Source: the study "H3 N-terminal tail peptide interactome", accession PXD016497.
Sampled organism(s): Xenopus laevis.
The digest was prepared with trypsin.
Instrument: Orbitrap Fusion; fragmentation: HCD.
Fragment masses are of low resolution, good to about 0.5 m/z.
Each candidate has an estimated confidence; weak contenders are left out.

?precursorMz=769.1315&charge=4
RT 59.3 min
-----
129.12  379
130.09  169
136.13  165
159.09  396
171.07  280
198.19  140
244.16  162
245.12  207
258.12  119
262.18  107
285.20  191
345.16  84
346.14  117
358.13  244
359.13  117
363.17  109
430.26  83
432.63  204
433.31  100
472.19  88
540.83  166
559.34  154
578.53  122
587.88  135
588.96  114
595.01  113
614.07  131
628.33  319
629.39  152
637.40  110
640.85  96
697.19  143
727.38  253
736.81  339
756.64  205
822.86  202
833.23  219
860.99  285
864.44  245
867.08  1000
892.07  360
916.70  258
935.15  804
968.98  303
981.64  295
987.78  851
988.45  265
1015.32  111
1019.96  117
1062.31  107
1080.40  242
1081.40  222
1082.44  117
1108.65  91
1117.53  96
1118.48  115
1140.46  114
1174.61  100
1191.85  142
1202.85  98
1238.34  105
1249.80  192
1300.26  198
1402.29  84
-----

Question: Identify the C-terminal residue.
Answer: Arginine, written R.

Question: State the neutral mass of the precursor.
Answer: The m/z less the proton mass (1.00728), all multiplied by 4, is 3072.497 Da.

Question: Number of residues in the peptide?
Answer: 26 residues.

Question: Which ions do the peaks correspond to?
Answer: 136.13 immonium Y | 171.07 b2 | 244.16 a3 | 258.12 y4^2 | 559.34 b6-18 | 628.33 y5 | 629.39 y5 iso1 | 727.38 y6 | 756.64 y18^3 | 822.86 y13^2 | 833.23 y20^3 | 864.44 y7 | 867.08 y21^3 | 935.15 y23^3 or b24^3 | 987.78 y25^3 | 1019.96 y16^2 | 1191.85 y19^2

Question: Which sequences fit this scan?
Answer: {"IGTGFTDDDLEKHYNFLKDHVIENPR": "very high, 99%"}